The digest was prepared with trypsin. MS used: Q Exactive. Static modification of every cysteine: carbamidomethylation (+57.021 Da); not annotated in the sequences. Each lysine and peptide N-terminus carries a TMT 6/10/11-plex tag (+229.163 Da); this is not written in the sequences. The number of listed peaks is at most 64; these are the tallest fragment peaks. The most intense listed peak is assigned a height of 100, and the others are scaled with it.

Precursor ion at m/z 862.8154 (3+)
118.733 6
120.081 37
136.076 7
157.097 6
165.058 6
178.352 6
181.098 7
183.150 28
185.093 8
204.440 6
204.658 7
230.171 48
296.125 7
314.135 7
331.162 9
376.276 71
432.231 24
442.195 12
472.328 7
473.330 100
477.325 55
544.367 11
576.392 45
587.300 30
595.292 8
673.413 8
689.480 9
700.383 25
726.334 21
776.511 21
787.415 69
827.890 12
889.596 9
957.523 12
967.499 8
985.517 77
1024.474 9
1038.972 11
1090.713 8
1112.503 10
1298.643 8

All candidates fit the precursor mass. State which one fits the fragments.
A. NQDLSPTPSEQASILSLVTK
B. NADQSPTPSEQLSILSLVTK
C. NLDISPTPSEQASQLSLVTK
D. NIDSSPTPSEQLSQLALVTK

Answer: A

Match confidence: 0.99
Peak identities:
376.276  y1
477.325  y2
576.392  y3
689.480  y4
776.511  y5
889.596  y6
587.300  b3
700.383  b4
787.415  b5
985.517  b7
1298.643  b10
967.499  b7-H2O
957.523  a7
157.097  internal-SP-CO
185.093  internal-SP
296.125  internal-PSE-H2O
314.135  internal-PSE
442.195  internal-PSEQ
230.171  intact tag